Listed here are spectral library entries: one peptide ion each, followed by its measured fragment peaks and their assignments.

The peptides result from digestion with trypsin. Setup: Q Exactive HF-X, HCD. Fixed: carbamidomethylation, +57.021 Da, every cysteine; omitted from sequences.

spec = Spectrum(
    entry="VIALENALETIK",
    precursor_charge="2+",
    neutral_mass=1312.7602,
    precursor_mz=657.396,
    peaks={
    120.083: 0.064,
    122.399: 0.024,
    129.104: (0.031, "y1-H2O"),
    130.088: (0.027, "y1-NH3"),
    147.115: (0.075, "y1"),
    157.136: (0.133, "IA-CO internal"),
    173.131: 0.043,
    185.132: (0.126, "IA internal"),
    185.168: (1.000, "a2"),
    201.126: 0.065,
    213.163: (0.592, "b2"),
    215.142: (0.028, "TI internal"),
    229.158: 0.022,
    243.138: (0.038, "LE internal"),
    244.169: 0.025,
    260.201: (0.034, "y2"),
    284.201: (0.350, "b3"),
    299.176: (0.021, "NAL internal"),
    300.196: 0.054,
    314.176: (0.038, "ALE internal"),
    361.249: (0.084, "y3"),
    369.291: (0.033, "a4"),
    397.287: (0.023, "b4"),
    428.221: (0.033, "ALEN internal"),
    490.294: (0.088, "y4"),
    499.256: 0.032,
    551.292: 0.031,
    603.380: (0.070, "y5"),
    612.345: 0.021,
    674.417: (0.058, "y6"),
    788.462: (0.224, "y7"),
    824.425: 0.026,
    899.493: (0.033, "y8-H2O"),
    901.550: 0.028,
    917.507: (0.271, "y8"),
    937.516: 0.023,
    1030.593: (0.198, "y9"),
    1083.613: (0.027, "y10-H2O"),
    1101.630: (0.575, "y10"),
    1214.719: (0.022, "y11")
}
)
Estimated confidence: very high, 99%

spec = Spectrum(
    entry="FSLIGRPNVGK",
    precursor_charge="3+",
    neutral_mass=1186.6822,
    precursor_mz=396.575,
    peaks={
    103.056: 0.036,
    120.083: (1.000, "Imm-F"),
    129.104: (0.142, "y1-H2O"),
    130.088: (0.065, "y1-NH3"),
    136.078: 0.035,
    147.115: (0.100, "y1"),
    159.094: 0.035,
    162.094: 0.074,
    170.063: 0.029,
    173.131: (0.226, "SL-CO internal"),
    186.126: (0.032, "y2-H2O"),
    199.183: 0.110,
    201.126: (0.095, "SL internal"),
    204.137: (0.116, "y2"),
    207.116: (0.213, "a2"),
    217.102: (0.027, "b2-H2O"),
    223.111: 0.073,
    235.111: (0.086, "b2"),
    330.186: (0.033, "b3-H2O"),
    364.219: (0.105, "y7^2+"),
    378.145: 0.027,
    389.188: 0.026,
    420.762: (0.208, "y8^2+"),
    447.263: 0.028,
    477.305: (0.152, "y9^2+"),
    514.305: (0.033, "y5"),
    520.822: (0.147, "y10^2+"),
    581.325: 0.028,
    599.336: 0.027,
    609.393: 0.023,
    637.385: 0.020,
    694.407: 0.036,
    710.409: (0.033, "y7-NH3"),
    712.418: 0.021,
    722.481: 0.027,
    727.431: (0.209, "y7"),
    807.493: 0.020,
    809.515: 0.022,
    840.516: (0.140, "y8"),
    894.536: 0.022
}
)
Estimated confidence: high, 95%